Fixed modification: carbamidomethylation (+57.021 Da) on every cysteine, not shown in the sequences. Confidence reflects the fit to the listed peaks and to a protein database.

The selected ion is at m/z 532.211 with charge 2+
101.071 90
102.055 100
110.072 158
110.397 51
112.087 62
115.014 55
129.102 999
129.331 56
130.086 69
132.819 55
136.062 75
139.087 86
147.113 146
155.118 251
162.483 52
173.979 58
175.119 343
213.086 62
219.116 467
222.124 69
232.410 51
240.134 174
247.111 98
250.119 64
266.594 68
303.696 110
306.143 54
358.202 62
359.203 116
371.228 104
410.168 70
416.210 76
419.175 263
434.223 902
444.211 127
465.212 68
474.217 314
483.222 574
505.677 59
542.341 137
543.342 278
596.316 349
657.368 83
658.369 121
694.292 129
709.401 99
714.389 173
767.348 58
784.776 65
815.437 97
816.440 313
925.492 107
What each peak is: -
Best match: unidentified
Precursor neutral mass: 1062.407 Da

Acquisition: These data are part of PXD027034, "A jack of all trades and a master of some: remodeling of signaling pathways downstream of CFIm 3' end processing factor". Species sampled: Homo sapiens. Experimental condition: material: cultured cells (cell line). The instrument was Q Exactive HF.